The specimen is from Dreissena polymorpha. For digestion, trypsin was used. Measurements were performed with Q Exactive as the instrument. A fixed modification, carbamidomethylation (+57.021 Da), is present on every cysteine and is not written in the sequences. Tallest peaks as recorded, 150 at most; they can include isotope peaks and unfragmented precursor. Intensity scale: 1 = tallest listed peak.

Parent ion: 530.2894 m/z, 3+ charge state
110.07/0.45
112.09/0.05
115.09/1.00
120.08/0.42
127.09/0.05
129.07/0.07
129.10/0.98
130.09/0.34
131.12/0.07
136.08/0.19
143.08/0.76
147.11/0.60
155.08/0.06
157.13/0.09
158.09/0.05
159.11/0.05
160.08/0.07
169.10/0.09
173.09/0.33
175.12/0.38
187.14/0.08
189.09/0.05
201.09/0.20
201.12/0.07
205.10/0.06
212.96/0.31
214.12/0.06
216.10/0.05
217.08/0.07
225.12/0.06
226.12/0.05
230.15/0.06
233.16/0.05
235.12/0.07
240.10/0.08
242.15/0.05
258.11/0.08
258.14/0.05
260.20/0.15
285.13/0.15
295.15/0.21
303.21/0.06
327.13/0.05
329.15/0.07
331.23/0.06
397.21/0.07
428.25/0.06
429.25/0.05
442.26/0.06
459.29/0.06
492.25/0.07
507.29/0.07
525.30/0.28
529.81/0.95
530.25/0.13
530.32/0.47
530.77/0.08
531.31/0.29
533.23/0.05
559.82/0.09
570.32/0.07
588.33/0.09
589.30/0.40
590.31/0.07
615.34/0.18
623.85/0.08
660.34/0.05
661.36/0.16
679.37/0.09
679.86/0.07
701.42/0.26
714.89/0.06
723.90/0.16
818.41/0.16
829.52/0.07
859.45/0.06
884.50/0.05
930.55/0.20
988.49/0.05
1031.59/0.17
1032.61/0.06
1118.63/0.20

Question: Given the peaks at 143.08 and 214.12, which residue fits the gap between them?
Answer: The two peaks differ by 71.04; this matches alanine (A), residue mass 71.04.

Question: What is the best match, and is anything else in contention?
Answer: AAAEQSTTKLEQAIK 0.99

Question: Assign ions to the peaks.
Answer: a2 115.09; y1-H2O 129.10; y1-NH3 130.09; b2 143.08; y1 147.11; int. AE-CO 173.09; int. ST 189.09; int. AE 201.09; b3 214.12; int. QS 216.10; y4 2+ 230.15; int. EQ-H2O 240.10; int. EQ 258.11; y2 260.20; int. AEQ 329.15; y3 331.23; y4-NH3 442.26; y4 459.29; y9-H2O 2+ 507.29; y10 2+ 559.82; y5-H2O 570.32; y5 588.33; y11-NH3 2+ 615.34; y11 2+ 623.85; y12-H2O 2+ 679.37; y12-NH3 2+ 679.86; y6 701.42; y13-H2O 2+ 714.89; y13 2+ 723.90; y7 829.52; y8 930.55; y10 1118.63
Further peaks fit a co-eluting peptide: M(+15.99)QKEITALAPPTM(+15.99)K [z=3] - y4 492.25; b4 533.23; y5 589.30; y6 660.34; b7 818.41